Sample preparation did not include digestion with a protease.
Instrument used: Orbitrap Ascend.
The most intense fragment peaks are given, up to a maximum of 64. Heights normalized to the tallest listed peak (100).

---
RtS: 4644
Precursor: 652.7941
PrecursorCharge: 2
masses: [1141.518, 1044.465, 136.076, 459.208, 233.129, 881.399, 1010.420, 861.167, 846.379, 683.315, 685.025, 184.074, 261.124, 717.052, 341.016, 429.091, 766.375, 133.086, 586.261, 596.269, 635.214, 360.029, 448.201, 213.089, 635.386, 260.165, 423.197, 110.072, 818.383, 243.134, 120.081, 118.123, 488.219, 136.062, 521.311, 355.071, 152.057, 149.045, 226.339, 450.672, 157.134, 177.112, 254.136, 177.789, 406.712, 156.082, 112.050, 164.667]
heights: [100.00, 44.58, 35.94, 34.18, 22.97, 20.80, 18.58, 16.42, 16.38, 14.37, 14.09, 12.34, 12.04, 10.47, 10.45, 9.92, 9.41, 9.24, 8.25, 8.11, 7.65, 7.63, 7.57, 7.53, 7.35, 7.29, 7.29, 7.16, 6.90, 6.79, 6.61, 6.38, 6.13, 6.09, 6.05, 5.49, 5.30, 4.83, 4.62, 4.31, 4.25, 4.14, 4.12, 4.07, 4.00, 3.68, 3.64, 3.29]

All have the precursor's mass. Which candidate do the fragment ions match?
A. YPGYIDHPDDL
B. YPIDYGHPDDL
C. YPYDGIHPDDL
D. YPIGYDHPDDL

Option C. Matched b and y ions per candidate: 6 for A, 6 for B, 8 for C and 6 for D.

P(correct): 0.99
Explained peaks:
y10	1141.52
y9	1044.47
immonium Y	136.08
y4	459.21
a2	233.13
y8	881.40
b7	846.38
PYDGIH internal	683.32
b2	261.12
y7	766.38
y5	596.27
PD internal	213.09
DGIH internal	423.20
immonium H	110.07
a7	818.38